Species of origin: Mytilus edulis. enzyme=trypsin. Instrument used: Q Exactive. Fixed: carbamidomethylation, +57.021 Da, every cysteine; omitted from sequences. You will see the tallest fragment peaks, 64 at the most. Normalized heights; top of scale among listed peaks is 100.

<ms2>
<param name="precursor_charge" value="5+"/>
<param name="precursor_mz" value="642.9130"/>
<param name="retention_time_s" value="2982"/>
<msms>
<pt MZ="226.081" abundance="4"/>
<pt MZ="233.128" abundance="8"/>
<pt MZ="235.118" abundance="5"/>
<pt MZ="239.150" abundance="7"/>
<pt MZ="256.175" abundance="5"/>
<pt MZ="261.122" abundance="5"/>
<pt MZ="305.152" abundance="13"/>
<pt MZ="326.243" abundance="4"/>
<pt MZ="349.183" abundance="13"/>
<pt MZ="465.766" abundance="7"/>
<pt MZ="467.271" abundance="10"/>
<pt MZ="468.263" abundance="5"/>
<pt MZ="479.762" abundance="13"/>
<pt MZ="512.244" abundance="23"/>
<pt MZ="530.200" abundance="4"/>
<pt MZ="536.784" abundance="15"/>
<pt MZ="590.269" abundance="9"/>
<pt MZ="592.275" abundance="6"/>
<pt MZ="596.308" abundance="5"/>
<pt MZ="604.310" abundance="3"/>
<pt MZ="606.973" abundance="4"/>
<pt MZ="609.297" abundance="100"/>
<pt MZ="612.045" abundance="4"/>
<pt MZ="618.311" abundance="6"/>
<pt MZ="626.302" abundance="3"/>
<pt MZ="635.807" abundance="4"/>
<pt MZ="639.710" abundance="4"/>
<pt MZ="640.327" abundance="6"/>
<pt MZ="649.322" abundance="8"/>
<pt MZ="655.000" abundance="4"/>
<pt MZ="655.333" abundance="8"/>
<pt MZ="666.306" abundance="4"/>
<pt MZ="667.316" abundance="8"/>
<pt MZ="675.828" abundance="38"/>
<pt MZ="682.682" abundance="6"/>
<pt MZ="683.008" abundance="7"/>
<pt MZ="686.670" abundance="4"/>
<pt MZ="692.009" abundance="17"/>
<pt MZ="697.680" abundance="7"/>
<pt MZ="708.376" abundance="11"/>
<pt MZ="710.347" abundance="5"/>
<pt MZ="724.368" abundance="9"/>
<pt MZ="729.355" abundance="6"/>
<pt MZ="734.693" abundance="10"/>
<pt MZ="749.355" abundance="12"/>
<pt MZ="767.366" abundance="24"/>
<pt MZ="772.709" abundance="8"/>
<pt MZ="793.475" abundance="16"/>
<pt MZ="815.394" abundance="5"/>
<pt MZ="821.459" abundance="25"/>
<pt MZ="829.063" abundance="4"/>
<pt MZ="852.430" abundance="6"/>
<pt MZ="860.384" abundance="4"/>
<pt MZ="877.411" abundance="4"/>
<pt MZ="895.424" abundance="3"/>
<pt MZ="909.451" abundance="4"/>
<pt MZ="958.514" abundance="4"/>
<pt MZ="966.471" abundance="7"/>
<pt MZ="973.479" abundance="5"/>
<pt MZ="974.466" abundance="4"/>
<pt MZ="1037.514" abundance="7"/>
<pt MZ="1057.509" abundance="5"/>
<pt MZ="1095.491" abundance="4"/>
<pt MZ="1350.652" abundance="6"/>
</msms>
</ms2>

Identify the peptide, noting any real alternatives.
{"VRPNPGSIHNYDPVRDQQQNQGTPYSSR": "firm"}

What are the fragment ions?
609.297 [y5] | 675.828 [b12^2] | 821.459 [b8] | 767.366 [y7] | 512.244 [y4] | 692.009 [b18^3] | 536.784 [b10^2] | 479.762 [b9^2] | 349.183 [y3] | 305.152 [y5^2] | 749.355 [y7-H2O] | 708.376 [b7] | 467.271 [b4] | 734.693 [b19^3] | 724.368 [PVRDQQ internal] | 667.316 [b12-NH3^2] | 649.322 [b17^3] | 772.709 [b20^3] | 233.128 [PY-CO internal] | 239.150 [b2-NH3] | 1037.514 [b18^2] | 1350.652 [b12] | 592.275 [y5-NH3] | 618.311 [b11^2] | 710.347 [y6] | 973.479 [b17^2] | 596.308 [PVRDQ internal] | 256.175 [b2] | 261.122 [PY internal] | 815.394 [b21^3] | 530.200 [HNYD internal] | 877.411 [y8-H2O] | 958.514 [b9] | 909.451 [b16^2] | 895.424 [y8]

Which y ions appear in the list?
y3, y4, y5, y6, y7 and y8.

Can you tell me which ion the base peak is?
The signal at m/z 609.297 corresponds to y5, namely the last 5 residues (PYSSR), charge 1+.

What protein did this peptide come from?
LIM and SH3 domain protein Lasp,LIM zinc-binding domain-containing Nebulette,LIM and SH3 domain protein 1 (MEDL_34503, A0A8S3SQT2), residues 207 to 234.